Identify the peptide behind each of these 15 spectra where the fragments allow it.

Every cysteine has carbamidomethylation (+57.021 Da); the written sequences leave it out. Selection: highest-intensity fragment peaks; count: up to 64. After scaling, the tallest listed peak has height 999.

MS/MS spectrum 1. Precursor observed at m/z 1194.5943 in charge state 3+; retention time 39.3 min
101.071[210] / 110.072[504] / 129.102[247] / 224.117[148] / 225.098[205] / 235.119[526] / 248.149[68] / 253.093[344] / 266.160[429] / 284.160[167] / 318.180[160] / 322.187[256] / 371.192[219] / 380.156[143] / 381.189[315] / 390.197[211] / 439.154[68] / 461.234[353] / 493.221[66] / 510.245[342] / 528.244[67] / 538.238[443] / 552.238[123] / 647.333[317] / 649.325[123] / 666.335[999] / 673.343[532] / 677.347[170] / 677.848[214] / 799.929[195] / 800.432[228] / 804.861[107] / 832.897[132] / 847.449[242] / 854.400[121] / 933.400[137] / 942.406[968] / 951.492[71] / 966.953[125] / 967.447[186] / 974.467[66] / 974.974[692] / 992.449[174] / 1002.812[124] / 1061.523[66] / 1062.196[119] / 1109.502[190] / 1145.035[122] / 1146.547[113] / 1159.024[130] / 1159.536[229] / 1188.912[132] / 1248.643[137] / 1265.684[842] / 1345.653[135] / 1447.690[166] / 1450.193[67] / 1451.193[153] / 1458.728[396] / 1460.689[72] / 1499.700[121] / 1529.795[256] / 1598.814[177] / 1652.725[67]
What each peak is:
390.197 → y3
461.234 → y4
647.333 → y6
847.449 → y8
1265.684 → y12
799.929 → y15++
1458.728 → y27++
538.238 → b4
666.335 → b5
992.449 → b17++
1109.502 → b19++
1159.024 → b20++
129.102 → y1-H2O
1248.643 → y12-NH3
1450.193 → y27-NH3++
804.861 → b14-NH3++
854.400 → b15-NH3++
510.245 → a4
1188.912 → precursor-NH3+++
322.187 → internal HAI
381.189 → internal DHK
101.071 → Imm-Q
110.072 → Imm-H
800.432 → y15++ 13C
1159.536 → b20++ 13C
Proposed peptide: WVDHKPASNMQTETVMQPHVPHAITVSVANEK
Confidence: 90%
Alternatives: -

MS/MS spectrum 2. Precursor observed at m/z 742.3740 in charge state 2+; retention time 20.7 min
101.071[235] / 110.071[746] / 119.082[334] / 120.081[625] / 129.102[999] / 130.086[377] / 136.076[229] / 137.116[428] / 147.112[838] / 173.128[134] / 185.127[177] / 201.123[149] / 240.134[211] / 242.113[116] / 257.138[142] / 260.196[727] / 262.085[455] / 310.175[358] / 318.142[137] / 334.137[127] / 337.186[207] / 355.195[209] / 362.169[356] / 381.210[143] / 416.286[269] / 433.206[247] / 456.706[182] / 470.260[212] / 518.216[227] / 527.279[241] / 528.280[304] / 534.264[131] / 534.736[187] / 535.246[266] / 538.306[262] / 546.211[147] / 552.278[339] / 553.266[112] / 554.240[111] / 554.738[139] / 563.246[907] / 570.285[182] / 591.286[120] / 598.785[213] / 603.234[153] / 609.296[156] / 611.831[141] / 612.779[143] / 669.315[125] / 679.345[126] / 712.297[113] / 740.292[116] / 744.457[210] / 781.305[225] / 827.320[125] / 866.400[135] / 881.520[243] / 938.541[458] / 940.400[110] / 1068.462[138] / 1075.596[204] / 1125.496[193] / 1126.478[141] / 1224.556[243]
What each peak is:
147.112 → y1
260.196 → y2
416.286 → y4
744.457 → y7
881.520 → y8
938.541 → y9
1075.596 → y10
538.306 → y10++
611.831 → y11++
262.085 → b2
546.211 → b4
603.234 → b5
740.292 → b6
827.320 → b7
940.400 → b8
1068.462 → b9
534.736 → b9++
1125.496 → b10
563.246 → b10++
1224.556 → b11
612.779 → b11++
669.315 → b12++
129.102 → y1-H2O
130.086 → y1-NH3
554.240 → b10-H2O++
554.738 → b10-NH3++
518.216 → a4
712.297 → a6
173.128 → internal SL-CO
201.123 → internal SL
101.071 → Imm-Q
110.071 → Imm-H
120.081 → Imm-F
Proposed peptide: TCFHGHSLQGVLK
Confidence: 99%
Alternatives: -

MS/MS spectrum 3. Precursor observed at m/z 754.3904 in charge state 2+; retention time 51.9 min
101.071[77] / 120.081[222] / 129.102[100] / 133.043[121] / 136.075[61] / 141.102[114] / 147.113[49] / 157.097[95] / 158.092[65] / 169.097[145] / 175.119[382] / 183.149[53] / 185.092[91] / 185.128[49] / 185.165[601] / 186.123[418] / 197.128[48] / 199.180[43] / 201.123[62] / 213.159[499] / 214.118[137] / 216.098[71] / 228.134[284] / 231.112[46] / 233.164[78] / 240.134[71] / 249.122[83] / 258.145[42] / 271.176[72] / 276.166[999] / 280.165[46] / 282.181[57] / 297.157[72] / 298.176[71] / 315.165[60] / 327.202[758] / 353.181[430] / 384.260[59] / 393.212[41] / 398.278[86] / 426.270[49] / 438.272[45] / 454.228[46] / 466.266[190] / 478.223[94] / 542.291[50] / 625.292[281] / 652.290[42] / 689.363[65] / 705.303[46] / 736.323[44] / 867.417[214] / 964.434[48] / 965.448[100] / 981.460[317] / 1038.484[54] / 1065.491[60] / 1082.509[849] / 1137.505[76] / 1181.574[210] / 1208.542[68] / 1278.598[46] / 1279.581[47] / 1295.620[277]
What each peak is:
175.119 → y1
276.166 → y2
478.223 → y4
625.292 → y5
867.417 → y7
981.460 → y8
1082.509 → y9
1181.574 → y10
1295.620 → y11
213.159 → b2
327.202 → b3
426.270 → b4
158.092 → y1-NH3
736.323 → y6-H2O
964.434 → y8-NH3
1065.491 → y9-NH3
1278.598 → y11-NH3
185.165 → a2
398.278 → a4
186.123 → internal NV-CO
201.123 → internal VT
214.118 → internal NV
216.098 → internal TN
228.134 → internal LN
297.157 → internal NVT-H2O
315.165 → internal NVT
120.081 → Imm-F
Proposed peptide: VLNVTNLEFSDTR
Confidence: 99%
Alternatives: -

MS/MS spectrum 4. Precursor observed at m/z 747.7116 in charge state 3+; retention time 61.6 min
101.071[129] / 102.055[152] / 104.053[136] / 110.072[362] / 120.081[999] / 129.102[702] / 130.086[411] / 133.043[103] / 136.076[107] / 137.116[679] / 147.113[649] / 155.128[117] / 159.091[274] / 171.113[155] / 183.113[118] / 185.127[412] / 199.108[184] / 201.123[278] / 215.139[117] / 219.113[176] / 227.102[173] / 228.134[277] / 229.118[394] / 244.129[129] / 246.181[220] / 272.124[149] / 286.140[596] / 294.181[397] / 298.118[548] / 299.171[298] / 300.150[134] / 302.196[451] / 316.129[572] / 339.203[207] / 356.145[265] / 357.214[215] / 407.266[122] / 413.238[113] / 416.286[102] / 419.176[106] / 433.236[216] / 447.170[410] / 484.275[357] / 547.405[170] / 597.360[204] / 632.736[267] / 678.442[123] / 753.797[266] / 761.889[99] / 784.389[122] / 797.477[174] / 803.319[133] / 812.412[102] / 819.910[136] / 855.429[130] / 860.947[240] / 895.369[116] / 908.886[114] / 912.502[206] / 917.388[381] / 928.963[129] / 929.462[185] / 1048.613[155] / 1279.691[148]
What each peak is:
147.113 → y1
246.181 → y2
416.286 → y4
1279.691 → y12
784.389 → y14++
819.910 → y15++
855.429 → y16++
928.963 → y17++
229.118 → b2
286.140 → b3
129.102 → y1-H2O
130.086 → y1-NH3
201.123 → a2
272.124 → internal DGV
357.214 → internal DKL
413.238 → internal LEAV
101.071 → Imm-Q
102.055 → Imm-E
120.081 → Imm-F
133.043 → Imm-C(cam)
929.462 → y17++ 13C
Proposed peptide: IDGVFAACQSGSFDKLEAVVK
Confidence: 99%
Alternatives: -

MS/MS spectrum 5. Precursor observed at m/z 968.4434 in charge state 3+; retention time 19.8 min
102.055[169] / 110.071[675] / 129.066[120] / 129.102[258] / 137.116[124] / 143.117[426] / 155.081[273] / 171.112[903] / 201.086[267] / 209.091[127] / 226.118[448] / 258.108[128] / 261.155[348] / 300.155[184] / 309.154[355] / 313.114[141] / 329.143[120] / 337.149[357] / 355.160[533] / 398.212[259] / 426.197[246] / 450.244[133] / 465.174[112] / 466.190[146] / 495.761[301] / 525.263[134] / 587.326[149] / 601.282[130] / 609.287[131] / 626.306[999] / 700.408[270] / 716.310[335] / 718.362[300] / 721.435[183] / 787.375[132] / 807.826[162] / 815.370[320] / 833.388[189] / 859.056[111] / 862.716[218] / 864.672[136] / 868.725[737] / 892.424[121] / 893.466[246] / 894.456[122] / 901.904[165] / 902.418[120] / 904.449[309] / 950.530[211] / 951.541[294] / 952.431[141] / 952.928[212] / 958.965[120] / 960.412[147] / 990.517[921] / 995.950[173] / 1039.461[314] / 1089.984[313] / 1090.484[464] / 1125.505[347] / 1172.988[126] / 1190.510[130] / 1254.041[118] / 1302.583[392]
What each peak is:
261.155 → y2
398.212 → y3
626.306 → y5
893.466 → y8
990.517 → y9
495.761 → y9++
901.904 → y17++
952.431 → y18++
995.950 → y19++
1039.461 → y20++
1125.505 → y22++
1302.583 → y26++
868.725 → y26+++
171.112 → b2
300.155 → b3
525.263 → b6
129.102 → y1-H2O
143.117 → a2
129.066 → internal GA
155.081 → internal PG
201.086 → internal AE
226.118 → internal PGA
258.108 → internal GAE
329.143 → internal GAEA
355.160 → internal AEPG
426.197 → internal PGAEA
102.055 → Imm-E
110.071 → Imm-H
952.928 → y18++ 13C
Proposed peptide: VAEPGAEATSSTGEESGSEHPPAVPMHNK
Confidence: 99%
Alternatives: -

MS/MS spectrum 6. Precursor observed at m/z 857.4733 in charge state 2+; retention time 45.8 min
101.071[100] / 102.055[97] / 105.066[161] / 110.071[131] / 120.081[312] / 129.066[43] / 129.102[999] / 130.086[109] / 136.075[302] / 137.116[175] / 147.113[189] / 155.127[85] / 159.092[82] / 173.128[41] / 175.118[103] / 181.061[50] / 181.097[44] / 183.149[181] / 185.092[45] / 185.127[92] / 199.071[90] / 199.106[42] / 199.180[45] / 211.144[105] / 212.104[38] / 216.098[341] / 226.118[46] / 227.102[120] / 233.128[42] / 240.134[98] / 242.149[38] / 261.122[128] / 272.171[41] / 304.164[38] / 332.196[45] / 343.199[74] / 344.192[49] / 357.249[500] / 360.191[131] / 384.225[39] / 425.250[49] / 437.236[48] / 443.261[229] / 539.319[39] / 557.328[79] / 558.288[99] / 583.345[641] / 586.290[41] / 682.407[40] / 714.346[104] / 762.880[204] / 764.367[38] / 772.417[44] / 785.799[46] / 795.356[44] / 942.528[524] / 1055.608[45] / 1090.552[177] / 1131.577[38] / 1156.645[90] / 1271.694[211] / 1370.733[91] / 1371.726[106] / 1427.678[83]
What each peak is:
147.113 → y1
357.249 → y3
583.345 → y5
682.407 → y6
942.528 → y8
1055.608 → y9
1271.694 → y11
216.098 → b2
344.192 → b3
443.261 → b4
558.288 → b5
772.417 → b7
129.102 → y1-H2O
130.086 → y1-NH3
199.071 → b2-NH3
425.250 → b4-H2O
183.149 → internal LP-CO
199.106 → internal PE-CO
211.144 → internal LP
227.102 → internal PE
233.128 → internal PY-CO
261.122 → internal PY
343.199 → internal KVD
360.191 → internal PYV
437.236 → internal PEPI
586.290 → internal PYVPE
101.071 → Imm-Q
102.055 → Imm-E
136.075 → Imm-Y
Proposed peptide: SQKVDTLPYVPEPIK
Confidence: 99%
Alternatives: -

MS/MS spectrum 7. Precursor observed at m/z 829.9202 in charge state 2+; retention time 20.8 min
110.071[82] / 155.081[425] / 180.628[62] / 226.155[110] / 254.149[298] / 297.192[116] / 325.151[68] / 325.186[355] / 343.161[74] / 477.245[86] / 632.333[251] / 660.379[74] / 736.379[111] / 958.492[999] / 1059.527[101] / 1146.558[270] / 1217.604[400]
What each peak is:
632.333 → y6
958.492 → y9
1059.527 → y10
1146.558 → y11
1217.604 → y12
343.161 → b4
325.151 → b4-H2O
155.081 → internal PG
254.149 → internal PGV
325.186 → internal PGVA
Proposed peptide: STPGVASTPQTPVSSSR
Confidence: 90%
Alternatives: -

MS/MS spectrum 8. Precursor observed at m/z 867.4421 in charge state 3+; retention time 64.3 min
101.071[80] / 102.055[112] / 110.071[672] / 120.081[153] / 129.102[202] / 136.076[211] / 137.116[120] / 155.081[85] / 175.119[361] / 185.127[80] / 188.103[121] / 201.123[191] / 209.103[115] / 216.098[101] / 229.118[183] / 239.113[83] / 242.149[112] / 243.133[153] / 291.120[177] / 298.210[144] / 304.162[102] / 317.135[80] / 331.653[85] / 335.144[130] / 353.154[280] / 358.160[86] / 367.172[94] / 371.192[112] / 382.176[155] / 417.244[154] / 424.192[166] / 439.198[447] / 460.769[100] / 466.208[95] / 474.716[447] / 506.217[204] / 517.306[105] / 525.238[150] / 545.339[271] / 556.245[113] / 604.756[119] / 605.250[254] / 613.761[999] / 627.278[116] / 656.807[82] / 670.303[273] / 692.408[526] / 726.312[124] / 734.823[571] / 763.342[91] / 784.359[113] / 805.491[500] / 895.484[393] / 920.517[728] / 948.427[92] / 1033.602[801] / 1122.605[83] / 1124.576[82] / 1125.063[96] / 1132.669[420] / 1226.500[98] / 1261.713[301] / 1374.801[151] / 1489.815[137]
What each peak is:
175.119 → y1
304.162 → y2
417.244 → y3
545.339 → y4
692.408 → y5
805.491 → y6
920.517 → y7
1033.602 → y8
517.306 → y8++
1132.669 → y9
1261.713 → y10
1374.801 → y11
1489.815 → y12
1124.576 → y19++
216.098 → b2
353.154 → b3
424.192 → b4
525.238 → b5
763.342 → b7
382.176 → b7++
439.198 → b8++
948.427 → b9
474.716 → b9++
556.245 → b10++
613.761 → b11++
670.303 → b12++
734.823 → b13++
784.359 → b14++
335.144 → b3-H2O
466.208 → b9-NH3++
604.756 → b11-H2O++
605.250 → b11-NH3++
726.312 → b13-NH3++
188.103 → a2
201.123 → internal DL-CO
209.103 → internal HA
229.118 → internal DL
239.113 → internal TH
243.133 → internal LE
358.160 → internal DLE
102.055 → Imm-E
110.071 → Imm-H
120.081 → Imm-F
136.076 → Imm-Y
Proposed peptide: NTHATTHNAYDLEVIDIFKIER
Confidence: 99%
Alternatives: -

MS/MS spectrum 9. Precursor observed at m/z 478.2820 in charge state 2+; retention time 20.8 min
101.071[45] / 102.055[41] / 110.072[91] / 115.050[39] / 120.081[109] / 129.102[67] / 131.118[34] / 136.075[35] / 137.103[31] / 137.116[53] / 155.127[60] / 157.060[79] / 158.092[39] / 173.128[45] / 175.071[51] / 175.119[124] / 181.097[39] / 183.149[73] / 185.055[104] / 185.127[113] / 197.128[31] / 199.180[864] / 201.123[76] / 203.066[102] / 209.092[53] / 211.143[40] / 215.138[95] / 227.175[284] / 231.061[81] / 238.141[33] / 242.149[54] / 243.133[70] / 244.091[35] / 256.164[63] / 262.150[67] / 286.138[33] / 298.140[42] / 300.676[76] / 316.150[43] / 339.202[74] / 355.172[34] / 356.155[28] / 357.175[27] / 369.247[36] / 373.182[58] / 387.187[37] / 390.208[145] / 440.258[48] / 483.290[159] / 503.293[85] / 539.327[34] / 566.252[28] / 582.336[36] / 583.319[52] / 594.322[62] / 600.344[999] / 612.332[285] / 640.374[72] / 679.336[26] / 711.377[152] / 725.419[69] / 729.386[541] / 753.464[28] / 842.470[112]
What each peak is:
175.119 → y1
262.150 → y2
390.208 → y3
503.293 → y4
600.344 → y5
300.676 → y5++
729.386 → y6
842.470 → y7
227.175 → b2
158.092 → y1-NH3
373.182 → y3-NH3
582.336 → y5-H2O
583.319 → y5-NH3
711.377 → y6-H2O
199.180 → a2
183.149 → internal PI-CO
211.143 → internal PI
215.138 → internal IE-CO
242.149 → internal IQ
243.133 → internal IE
339.202 → internal PIQ
101.071 → Imm-Q
102.055 → Imm-E
Proposed peptide: IIEPIQSR
Confidence: 99%
Alternatives: -

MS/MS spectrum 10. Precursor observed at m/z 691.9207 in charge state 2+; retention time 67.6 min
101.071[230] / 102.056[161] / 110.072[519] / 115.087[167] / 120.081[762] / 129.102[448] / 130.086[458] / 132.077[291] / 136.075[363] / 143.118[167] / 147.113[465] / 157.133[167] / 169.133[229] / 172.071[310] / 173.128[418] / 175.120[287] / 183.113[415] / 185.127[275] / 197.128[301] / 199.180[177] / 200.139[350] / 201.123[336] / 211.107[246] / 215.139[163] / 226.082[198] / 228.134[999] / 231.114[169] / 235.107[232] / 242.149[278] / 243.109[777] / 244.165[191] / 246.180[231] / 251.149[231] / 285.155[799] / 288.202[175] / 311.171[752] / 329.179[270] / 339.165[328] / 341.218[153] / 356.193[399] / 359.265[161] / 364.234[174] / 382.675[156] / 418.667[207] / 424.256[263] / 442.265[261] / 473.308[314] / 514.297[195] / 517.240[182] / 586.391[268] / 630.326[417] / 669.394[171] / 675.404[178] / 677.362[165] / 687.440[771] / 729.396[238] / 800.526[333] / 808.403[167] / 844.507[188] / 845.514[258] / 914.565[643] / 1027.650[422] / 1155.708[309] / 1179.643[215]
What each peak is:
147.113 → y1
246.180 → y2
359.265 → y3
473.308 → y4
586.391 → y5
687.440 → y6
800.526 → y7
914.565 → y8
1027.650 → y9
1155.708 → y11
228.134 → b2
285.155 → b3
356.193 → b4
129.102 → y1-H2O
130.086 → y1-NH3
211.107 → b2-NH3
339.165 → b4-NH3
200.139 → a2
242.149 → internal GAL
243.109 → internal NGA
311.171 → internal NIT-H2O
329.179 → internal NIT
341.218 → internal LNI
442.265 → internal LNIT
Proposed peptide: INGALNITLNLVK
Confidence: 99%
Alternatives: -

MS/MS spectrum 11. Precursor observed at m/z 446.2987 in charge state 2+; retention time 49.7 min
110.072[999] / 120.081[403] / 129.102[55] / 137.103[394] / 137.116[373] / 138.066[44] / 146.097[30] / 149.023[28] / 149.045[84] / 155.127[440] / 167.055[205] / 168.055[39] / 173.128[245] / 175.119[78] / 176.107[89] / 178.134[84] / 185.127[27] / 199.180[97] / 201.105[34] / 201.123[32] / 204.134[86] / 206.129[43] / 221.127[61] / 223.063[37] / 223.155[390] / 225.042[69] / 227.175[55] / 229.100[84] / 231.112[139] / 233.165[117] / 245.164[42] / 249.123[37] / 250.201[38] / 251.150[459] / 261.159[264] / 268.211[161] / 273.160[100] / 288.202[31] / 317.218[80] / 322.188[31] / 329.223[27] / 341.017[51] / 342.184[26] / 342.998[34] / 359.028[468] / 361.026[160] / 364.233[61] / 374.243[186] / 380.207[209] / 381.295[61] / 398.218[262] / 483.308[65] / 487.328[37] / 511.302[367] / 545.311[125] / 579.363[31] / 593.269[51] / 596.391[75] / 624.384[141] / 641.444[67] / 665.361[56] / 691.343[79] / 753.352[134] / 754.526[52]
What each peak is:
175.119 → y1
288.202 → y2
641.444 → y5
754.526 → y6
251.150 → b2
223.155 → a2
110.072 → Imm-H
Proposed peptide: HIKKPIR
Confidence: 90%
Alternatives: -

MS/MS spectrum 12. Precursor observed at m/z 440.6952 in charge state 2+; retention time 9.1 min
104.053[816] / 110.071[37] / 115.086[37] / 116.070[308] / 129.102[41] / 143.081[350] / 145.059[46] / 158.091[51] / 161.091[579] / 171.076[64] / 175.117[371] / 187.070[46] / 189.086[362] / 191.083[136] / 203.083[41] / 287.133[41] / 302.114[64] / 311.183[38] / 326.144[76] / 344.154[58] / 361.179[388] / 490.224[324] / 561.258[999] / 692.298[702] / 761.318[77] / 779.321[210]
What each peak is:
175.117 → y1
361.179 → y3
490.224 → y4
561.258 → y5
692.298 → y6
779.321 → y7
189.086 → b2
158.091 → y1-NH3
287.133 → y2-NH3
344.154 → y3-NH3
761.318 → y7-H2O
171.076 → b2-H2O
302.114 → b3-H2O
161.091 → a2
187.070 → internal EG
203.083 → internal MA
104.053 → Imm-M
Proposed peptide: TSMAEGER
Confidence: 99%
Alternatives: -

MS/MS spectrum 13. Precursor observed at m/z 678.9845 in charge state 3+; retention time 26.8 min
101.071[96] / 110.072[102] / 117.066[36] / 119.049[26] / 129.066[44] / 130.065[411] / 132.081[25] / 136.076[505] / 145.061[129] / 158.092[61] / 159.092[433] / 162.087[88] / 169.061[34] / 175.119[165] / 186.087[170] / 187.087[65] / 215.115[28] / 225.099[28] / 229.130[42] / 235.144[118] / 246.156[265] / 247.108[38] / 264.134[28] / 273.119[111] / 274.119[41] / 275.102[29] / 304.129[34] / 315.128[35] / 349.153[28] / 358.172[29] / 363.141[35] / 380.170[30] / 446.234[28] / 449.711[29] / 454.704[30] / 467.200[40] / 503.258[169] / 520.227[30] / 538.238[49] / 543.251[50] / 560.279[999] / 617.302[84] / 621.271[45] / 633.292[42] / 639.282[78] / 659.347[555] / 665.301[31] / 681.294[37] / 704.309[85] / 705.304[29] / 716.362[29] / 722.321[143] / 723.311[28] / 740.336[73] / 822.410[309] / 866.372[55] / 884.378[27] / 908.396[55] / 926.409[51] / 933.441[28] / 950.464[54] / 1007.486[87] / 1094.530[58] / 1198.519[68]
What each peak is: none
Proposed peptide: not identified

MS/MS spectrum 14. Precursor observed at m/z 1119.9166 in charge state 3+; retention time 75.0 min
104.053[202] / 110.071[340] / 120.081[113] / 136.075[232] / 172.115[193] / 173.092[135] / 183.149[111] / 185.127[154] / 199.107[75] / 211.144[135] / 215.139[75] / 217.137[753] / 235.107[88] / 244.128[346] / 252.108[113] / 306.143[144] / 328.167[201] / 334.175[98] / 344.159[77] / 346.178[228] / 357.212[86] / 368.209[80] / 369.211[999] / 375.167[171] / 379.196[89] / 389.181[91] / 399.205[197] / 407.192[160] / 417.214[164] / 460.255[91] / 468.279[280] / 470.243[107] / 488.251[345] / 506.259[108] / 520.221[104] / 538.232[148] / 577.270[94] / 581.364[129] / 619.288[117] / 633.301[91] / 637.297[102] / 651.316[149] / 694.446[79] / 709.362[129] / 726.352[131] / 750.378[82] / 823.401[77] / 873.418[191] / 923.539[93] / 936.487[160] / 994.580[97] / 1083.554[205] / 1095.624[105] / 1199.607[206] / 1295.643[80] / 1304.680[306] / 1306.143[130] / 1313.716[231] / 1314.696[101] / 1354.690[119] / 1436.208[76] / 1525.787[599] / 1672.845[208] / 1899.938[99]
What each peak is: none
Proposed peptide: unidentified

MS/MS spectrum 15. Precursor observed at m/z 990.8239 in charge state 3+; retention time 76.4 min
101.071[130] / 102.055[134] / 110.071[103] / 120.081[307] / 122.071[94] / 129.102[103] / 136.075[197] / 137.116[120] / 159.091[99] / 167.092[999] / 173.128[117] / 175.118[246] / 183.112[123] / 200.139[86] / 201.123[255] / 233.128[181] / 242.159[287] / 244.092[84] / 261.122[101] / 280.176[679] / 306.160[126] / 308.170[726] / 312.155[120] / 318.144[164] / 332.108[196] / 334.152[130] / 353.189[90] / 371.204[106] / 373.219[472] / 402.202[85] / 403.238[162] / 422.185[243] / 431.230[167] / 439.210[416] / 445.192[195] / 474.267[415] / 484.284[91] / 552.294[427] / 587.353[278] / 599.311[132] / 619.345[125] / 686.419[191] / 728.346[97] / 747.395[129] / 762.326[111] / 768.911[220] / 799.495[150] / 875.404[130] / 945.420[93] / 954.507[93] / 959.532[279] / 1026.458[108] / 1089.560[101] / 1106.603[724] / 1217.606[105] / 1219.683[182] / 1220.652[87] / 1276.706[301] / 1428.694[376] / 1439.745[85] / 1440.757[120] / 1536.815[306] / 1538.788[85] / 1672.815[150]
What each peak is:
175.118 → y1
619.345 → y5
747.395 → y6
1089.560 → y9
1217.606 → y10
334.152 → b2
306.160 → a2
101.071 → Imm-Q
102.055 → Imm-E
120.081 → Imm-F
159.091 → Imm-W
Proposed peptide: WFIGTFTVNAELSASEQDNLQTTLER
Confidence: 60%
Alternatives: -

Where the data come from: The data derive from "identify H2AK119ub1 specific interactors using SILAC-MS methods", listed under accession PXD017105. The sample was taken from Homo sapiens. Recorded for this sample: strain: HEK293T; material: nuclear extract pull-down; extract: mononucleosome pull-down, in-gel digest; bait: H2AK119ub1 mononucleosome and unmodified H2A mononucleosome mixed. Proteolysis: trypsin. How were the spectra acquired? On Q Exactive, using HCD.